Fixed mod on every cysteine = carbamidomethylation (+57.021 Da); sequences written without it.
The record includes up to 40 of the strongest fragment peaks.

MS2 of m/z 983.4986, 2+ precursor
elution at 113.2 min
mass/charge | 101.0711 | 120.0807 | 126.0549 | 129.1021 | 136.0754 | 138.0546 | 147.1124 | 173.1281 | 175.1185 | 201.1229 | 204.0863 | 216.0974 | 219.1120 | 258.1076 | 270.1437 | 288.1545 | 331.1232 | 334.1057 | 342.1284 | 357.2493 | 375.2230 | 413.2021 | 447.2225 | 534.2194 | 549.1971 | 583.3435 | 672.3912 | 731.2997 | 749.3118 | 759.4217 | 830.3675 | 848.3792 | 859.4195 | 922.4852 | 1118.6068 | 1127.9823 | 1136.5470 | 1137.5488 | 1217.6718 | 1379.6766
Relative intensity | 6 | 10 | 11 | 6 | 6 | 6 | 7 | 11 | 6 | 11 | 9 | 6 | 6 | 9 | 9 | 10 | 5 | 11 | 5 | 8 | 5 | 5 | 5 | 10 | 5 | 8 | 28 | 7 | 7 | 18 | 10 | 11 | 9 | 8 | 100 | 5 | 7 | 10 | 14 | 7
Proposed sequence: SLSMDSQVPVYSPSIDLK (prob. 99%)
Elemental formula: C86H140N20O30S | Theoretical neutral mass: 1964.9765 Da | Share of listed intensity explained: 72% | Bond coverage: 10 of 17 | Protein match: Zinc finger and BTB domain-containing protein 21 (ZBTB21, Q9ULJ3) | Position in protein: 343-360 | Species: Homo sapiens
Peaks accounted for: 147.11 y1 | 375.22 y3 | 672.39 y6 | 759.42 y7 | 922.49 y8 | 1118.61 y10 | 1217.67 y11 | 201.12 b2 | 288.15 b3 | 534.22 b5 | 749.31 b7 | 848.38 b8 | 129.10 y1-H2O | 270.14 b3-H2O | 731.30 b7-H2O | 830.37 b8-H2O | 173.13 a2 | 216.10 int. SQ | 331.12 int. DSQ | 334.11 int. SMD | 413.20 int. PSID | 447.22 int. PVYS | 101.07 immonium Q | 136.08 immonium Y

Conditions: Origin (species): Homo sapiens. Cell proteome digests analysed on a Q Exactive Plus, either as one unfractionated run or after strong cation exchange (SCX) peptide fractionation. Proteolysis: trypsin. Fragmented using HCD.